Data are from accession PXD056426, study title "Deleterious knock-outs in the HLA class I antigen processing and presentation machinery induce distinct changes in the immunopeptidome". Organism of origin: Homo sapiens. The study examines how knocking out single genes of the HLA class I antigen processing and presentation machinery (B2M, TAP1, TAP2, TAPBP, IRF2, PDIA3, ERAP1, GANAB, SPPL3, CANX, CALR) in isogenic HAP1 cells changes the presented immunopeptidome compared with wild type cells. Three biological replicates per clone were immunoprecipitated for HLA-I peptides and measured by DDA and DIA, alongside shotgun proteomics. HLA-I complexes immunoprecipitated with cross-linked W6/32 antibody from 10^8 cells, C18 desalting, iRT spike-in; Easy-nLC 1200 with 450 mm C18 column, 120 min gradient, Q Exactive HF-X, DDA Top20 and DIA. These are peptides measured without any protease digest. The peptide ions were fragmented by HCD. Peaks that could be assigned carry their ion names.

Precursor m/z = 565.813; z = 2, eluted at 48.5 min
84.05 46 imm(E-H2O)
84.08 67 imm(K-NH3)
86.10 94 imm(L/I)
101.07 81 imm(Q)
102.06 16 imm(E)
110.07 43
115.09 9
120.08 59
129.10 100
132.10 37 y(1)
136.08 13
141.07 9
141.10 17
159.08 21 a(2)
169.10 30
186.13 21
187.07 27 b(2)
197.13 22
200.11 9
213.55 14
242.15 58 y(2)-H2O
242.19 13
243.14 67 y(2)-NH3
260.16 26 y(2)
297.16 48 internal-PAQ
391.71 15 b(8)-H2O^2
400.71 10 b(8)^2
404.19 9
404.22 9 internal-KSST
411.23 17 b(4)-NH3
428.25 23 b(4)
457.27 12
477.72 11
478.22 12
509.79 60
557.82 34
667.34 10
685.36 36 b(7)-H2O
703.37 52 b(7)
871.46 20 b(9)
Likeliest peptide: GELKSSTPAQL - 99%
Monoisotopic mass: 1129.5979 Da
Cleavages seen: 6 of 10
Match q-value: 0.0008
Source protein: Host cell factor 1 (HCFC1, P51610)